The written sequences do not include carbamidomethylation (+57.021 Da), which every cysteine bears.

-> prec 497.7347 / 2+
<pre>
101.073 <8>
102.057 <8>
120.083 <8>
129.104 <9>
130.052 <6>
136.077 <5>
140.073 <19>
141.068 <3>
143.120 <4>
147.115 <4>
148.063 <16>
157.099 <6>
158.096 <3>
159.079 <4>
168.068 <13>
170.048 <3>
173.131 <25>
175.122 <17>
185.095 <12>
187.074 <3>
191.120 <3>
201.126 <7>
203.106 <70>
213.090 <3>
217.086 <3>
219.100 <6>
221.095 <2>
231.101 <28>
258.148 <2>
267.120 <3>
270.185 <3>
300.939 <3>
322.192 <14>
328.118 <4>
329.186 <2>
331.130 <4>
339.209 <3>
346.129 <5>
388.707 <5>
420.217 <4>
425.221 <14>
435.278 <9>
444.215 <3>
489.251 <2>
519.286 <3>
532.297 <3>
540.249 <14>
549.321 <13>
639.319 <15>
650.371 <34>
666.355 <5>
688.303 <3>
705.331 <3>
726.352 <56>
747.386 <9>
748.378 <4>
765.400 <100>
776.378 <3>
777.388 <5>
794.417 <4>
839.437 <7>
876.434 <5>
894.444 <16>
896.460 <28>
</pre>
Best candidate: YGLADANAAE (good)
PTMs: none | Molecular formula: C42H63N11O17 | Monoisotopic mass: 993.4403 Da | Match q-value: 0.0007 | Protein: Large ribosomal subunit protein bL31B (rpmE2, A0A2R7ZVL2) | Measured neutral mass: 993.455 Da | Order taken from the database: Y1-G2, L3-N7
Assigned peaks:
- 148.063: y1
- 130.052: y1-H2O
- 219.100: y2
- 136.077: imm(Y)
- 705.331: b7
- 688.303: b7-NH3
- 221.095: b2

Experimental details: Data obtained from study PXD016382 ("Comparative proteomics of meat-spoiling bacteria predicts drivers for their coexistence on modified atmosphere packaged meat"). Recorded for this sample: material: bacterial cells; medium: meat simulation medium; time: exponential growth phase. The proteins were cleaved with trypsin. Fragmentation was carried out by HCD, with Q Exactive HF-X as the instrument.